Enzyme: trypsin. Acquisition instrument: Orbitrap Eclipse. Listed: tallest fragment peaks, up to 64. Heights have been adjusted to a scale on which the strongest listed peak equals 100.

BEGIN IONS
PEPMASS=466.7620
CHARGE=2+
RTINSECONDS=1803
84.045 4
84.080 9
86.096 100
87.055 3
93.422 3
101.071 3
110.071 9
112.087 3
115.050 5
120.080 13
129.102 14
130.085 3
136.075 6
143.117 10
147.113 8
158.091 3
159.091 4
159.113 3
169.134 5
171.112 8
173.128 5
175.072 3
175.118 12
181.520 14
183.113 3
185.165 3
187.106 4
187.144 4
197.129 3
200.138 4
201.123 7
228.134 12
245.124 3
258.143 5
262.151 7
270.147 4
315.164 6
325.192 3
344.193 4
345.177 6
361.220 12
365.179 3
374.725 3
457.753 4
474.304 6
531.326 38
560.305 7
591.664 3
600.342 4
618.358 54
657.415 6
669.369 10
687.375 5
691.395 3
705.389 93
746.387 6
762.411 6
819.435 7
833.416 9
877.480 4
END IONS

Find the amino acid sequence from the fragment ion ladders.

Precursor record: m/z 466.7620 | charge 2+ | neutral mass 931.509 Da.

y series, C-terminal end first, starting from the mass of water plus a proton (19.018):
y1 175.118: +156.100 = R
y2 262.151: +87.033 = S
y3 361.220: +99.069 = V
y4 474.304: +113.084 = L/I
y5 531.326: +57.022 = G
y6 618.358: +87.032 = S
y7 705.389: +87.031 = S
Between the last y ion and the whole peptide (MH+): 227.13 = a gap consistent with A + R, or L/I + N, or Q + V

Reading from the N-terminal end, the b series starts at a proton (1.007):
b 115.050: +114.043 = tentatively N, or G + G
b 228.134: +113.084 = L/I
b 315.164: +87.030 = S

The steps fix [114.043 Da]LSSGLVSR, where a mass stands for residues that they leave open. L is written for L/I.

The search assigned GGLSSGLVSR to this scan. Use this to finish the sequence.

GG weighs 114.043, for the gap of 114.043.
Its calculated mass is 931.509 Da, and the precursor gives 931.509.

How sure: firm, 99%
Ions assigned:
175.118	y1
262.151	y2
361.220	y3
474.304	y4
531.326	y5
618.358	y6
705.389	y7
115.050	b2
228.134	b3
315.164	b4
158.091	y1-NH3
245.124	y2-NH3
344.193	y3-NH3
600.342	y6-H2O
687.375	y7-H2O
87.055	a2
200.138	a3
457.753	parent-H2O^2
143.117	internal GL-CO
159.113	internal VS-CO
171.112	internal GL
173.128	internal LS-CO
175.072	internal SS
183.113	internal LS-H2O
187.106	internal VS
201.123	internal LS
258.143	internal GLS
345.177	internal GLSS
86.096	immonium L/I
112.087	immonium R-NH3